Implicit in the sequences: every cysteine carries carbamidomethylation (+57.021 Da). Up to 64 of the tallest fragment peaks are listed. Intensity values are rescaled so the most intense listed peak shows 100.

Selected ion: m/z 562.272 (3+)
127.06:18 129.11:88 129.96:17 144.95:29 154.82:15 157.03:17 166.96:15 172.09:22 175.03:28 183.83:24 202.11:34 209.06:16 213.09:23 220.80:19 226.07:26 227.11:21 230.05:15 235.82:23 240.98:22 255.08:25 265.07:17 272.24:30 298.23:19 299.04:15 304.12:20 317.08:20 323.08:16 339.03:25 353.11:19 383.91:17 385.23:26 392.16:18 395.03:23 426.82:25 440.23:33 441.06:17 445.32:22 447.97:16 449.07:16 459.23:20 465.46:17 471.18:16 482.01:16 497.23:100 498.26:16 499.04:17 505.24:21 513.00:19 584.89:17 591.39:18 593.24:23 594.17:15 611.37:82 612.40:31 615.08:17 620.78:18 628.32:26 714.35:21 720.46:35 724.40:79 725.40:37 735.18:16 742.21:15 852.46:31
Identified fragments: y1+ +R 175.03, y2+ +P 272.24, y4+ +PA 440.23, y4++ 220.80, y5+ +G 497.23, y6+ +N 611.37, y7+ +L 724.40, y8+ +K 852.46, y11++ +SND 584.89, y12++ +S 628.32, y14++ +GN 714.35, b3+ +GGS 202.11, y2-NH3+ 255.08, y5+ isotope 498.26, y6+ isotope 612.40, y7+ isotope 725.40
Proposed sequence: GGSGGNSSNDKLNGPAPR
Estimated confidence: very high, 99%
Alternatives: -
Modified residues: none | Elemental formula: C66H109N25O27 | Calculated monoisotopic mass: 1683.7925 Da | Matched intensity: 38% | Precursor neutral mass: 1683.794 Da | Order not shown by the fragments: G1-S3, G5-N6, S8-D10, P15-A16

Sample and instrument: Sample species: Rattus norvegicus. Recorded for this sample: material: cortical neuron lysate; time: 7 days in vitro; extract: GST-14-3-3 epsilon pull-down. Peptides were generated by digestion with trypsin. Which instrument? Orbitrap Fusion. Low-resolution MS/MS; allow 0.5 m/z on fragment masses.